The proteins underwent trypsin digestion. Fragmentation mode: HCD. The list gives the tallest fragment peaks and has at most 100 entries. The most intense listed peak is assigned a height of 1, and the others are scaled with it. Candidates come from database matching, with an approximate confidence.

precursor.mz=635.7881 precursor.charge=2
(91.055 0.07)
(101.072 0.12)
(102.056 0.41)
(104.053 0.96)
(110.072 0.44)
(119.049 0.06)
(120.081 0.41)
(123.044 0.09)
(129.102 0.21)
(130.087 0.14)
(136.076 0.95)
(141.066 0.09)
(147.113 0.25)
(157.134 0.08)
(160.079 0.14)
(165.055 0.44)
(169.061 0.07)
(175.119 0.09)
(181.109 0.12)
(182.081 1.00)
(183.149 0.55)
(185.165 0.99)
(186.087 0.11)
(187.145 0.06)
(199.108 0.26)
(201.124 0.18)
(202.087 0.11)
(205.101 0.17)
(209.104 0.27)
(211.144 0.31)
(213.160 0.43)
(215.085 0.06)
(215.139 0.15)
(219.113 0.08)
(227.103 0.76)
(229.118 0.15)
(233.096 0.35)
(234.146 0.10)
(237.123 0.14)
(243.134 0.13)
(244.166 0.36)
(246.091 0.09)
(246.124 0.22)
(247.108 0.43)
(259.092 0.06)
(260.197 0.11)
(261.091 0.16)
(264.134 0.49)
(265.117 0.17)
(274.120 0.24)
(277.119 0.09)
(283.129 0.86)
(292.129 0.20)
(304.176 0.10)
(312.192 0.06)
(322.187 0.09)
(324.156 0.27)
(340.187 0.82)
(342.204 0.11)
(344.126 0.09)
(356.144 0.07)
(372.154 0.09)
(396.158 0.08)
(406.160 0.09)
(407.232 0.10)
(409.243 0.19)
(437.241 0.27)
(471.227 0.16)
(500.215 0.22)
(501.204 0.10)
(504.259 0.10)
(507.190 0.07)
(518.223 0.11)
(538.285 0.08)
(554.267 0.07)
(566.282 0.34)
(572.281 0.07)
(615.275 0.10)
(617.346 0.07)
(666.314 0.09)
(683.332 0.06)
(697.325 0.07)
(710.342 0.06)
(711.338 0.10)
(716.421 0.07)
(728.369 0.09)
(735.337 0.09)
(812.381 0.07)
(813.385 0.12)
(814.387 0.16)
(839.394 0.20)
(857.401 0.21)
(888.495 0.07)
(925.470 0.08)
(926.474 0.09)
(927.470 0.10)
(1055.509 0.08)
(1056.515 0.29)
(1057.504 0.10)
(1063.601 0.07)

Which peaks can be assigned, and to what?
101.072 a1, 102.056 imm E, 104.053 imm M, 136.076 imm Y, 182.081 y1, 264.134 a2, 265.117 y2-H2O, 274.120 b2-H2O, 283.129 y2, 292.129 b2, 324.156 internal-PEP, 340.187 internal-EPI, 372.154 b3-NH3, 396.158 y3-H2O, 437.241 internal-PEPI, 471.227 internal-PIEM, 500.215 b4-H2O, 501.204 b4-NH3, 518.223 b4, 566.282 internal-PEPIE, 615.275 b5, 697.325 internal-PEPIEM, 710.342 b6-H2O, 711.338 b6-NH3, 728.369 b6, 735.337 y6-H2O, 839.394 b7-H2O, 857.401 b7

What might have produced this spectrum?
QYPEPIEMTY 0.99

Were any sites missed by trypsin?
None.